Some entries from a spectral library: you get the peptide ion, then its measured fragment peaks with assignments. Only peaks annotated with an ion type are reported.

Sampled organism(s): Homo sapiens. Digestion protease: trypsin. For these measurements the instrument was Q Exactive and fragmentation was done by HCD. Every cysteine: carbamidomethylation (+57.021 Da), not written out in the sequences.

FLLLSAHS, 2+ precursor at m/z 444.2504
110.07 56 immonium H
120.08 100 immonium F
181.11 2 internal-AH-28
183.11 1 internal-LS-18
199.18 13 internal-LL-28
201.12 5 internal-LS
209.10 5 internal-AH
225.10 11 y2-18
227.17 8 internal-LL
233.16 59 a2
243.11 21 y2
261.16 35 b2
296.14 5 y3-18
314.14 5 y3
374.24 6 b3
383.17 2 y4-18
401.18 14 y4
409.22 3 internal-LSAH
487.33 1 b4
496.25 2 y5-18
514.26 19 y5
609.33 3 y6-18
627.34 51 y6
740.43 5 y7
Confidence in the match: 99%

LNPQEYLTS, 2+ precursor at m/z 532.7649
136.08 69 immonium Y
189.09 31 y2-18
200.14 13 a2
207.10 100 y2
211.11 30 b2-17
228.13 73 b2
302.17 6 y3-18
320.18 9 y3
355.16 69 internal-PQE
421.17 6 internal-QEY
465.24 7 y4-18
483.24 8 y4
565.26 6 b5-17
582.29 17 b5
728.33 11 b6-17
745.35 37 b6
819.39 21 y7-18
837.39 25 y7
841.41 13 b7-17
858.44 39 b7
Confidence in the match: 95%